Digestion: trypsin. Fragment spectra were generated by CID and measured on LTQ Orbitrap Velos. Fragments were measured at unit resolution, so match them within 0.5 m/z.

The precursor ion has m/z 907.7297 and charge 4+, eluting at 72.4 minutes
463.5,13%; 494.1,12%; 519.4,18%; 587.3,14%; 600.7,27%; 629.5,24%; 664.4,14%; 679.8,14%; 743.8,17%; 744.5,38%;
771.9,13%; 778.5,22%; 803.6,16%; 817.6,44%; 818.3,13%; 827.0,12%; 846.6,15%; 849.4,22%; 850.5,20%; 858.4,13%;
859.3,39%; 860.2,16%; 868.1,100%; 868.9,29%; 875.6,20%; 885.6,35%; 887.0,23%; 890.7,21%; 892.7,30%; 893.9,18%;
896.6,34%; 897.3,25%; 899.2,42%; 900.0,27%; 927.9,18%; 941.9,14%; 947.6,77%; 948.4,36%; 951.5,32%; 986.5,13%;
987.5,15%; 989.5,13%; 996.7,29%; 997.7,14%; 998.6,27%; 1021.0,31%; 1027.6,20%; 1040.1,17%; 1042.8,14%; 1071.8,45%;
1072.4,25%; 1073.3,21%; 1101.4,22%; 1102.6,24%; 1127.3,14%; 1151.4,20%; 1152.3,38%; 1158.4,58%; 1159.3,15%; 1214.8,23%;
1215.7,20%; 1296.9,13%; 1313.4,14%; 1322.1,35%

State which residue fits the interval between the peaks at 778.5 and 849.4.
Gap of 70.9 observed, consistent with residue mass 71.0 for alanine (A).

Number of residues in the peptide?
Peptide length = 25 residues.

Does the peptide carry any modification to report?
Yes, the peptide carries a TMT 6/10/11-plex tag on the N-terminus, a TMT 6/10/11-plex tag on K1, N-ethylmaleimide on C13 and a TMT 6/10/11-plex tag on K25.

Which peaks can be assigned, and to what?
463.5 y2, 519.4 b5 2+, 587.3 b1, 629.5 b7 2+, 664.4 y4, 679.8 b8 2+, 778.5 y5, 817.6 b10 2+, 849.4 y6, 868.1 b11 2+, 899.2 y13 2+, 947.6 y14 2+, 986.5 y7, 1071.8 y16 2+, 1101.4 y8, 1151.4 b15 2+, 1214.8 y19 2+ or y9, 1322.1 b18 2+

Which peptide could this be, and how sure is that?
1. (tmt)-K(tmt)YESAYGTQFTPC(nem)QLLLDHANNSSK(tmt): 0.99